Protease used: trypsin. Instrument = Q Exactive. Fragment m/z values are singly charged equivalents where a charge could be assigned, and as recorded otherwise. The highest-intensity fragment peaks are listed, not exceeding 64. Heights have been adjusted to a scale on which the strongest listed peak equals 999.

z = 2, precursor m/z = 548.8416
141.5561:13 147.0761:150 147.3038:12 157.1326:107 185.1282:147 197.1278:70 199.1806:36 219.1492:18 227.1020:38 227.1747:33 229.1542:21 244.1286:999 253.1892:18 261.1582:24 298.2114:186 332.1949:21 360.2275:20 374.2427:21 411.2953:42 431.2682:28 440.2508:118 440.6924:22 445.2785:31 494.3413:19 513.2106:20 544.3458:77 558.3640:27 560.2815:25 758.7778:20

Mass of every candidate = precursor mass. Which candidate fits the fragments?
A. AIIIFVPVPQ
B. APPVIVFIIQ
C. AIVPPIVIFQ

Option A. Count of matched b and y ions: 7 for A, 1 for B and 2 for C.

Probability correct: 99%
Ions assigned: y1 147.0761 | a2 157.1326 | b2 185.1282 | int VP 197.1278 | int II-CO 199.1806 | y2-NH3 227.1020 | int II 227.1747 | y2 244.1286 | int IF 261.1582 | b3 298.2114 | int IFV 360.2275 | int IIF 374.2427 | b4 411.2953 | y4 440.2508 | b5 558.3640